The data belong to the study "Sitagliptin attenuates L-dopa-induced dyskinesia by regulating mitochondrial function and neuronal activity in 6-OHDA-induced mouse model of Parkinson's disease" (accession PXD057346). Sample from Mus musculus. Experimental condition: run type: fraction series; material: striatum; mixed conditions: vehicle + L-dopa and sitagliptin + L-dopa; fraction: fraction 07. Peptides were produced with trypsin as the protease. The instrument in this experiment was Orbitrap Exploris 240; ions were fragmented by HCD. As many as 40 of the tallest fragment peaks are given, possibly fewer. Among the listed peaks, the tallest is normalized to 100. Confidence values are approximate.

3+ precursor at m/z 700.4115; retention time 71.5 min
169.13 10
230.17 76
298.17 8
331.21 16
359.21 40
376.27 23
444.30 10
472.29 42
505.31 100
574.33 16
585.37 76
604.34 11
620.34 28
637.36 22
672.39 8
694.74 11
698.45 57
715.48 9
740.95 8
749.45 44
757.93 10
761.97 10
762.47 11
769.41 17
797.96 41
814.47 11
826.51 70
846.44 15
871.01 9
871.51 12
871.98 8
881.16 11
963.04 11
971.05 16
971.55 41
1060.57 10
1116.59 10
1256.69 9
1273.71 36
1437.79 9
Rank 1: (tmt)-ELLLQPVTISRN(deam)EK(tmt)
Confidence: 99%
Other candidates: none found
Mods: a TMT 6/10/11-plex tag on the N-terminus, deamidation on N12 and a TMT 6/10/11-plex tag on K14; Explained intensity: 74%; Backbone bonds with an ion: 8 of 13; Protein's organism: Mus musculus; Measured neutral mass: 2098.213 Da
Identified fragments:
169.13 10 none
230.17 76 cleaved tag
298.17 8 internal-PVT
331.21 16 a1
359.21 40 b1
376.27 23 y1
444.30 10 a2
472.29 42 b2
505.31 100 y2
574.33 16 none
585.37 76 b3
604.34 11 none
620.34 28 y3
637.36 22 y9^2+
672.39 8 none
694.74 11 parent-17^3+
698.45 57 b4
715.48 9 none
740.95 8 none
749.45 44 none
757.93 10 y11^2+
761.97 10 none
762.47 11 none
769.41 17 none
797.96 41 b12^2+
814.47 11 y12^2+
826.51 70 b5
846.44 15 y5-17
871.01 9 y13^2+
871.51 12 y13^2+ isotope
871.98 8 none
881.16 11 none
963.04 11 none
971.05 16 none
971.55 41 none
1060.57 10 y7-17
1116.59 10 none
1256.69 9 y9-17
1273.71 36 y9
1437.79 9 none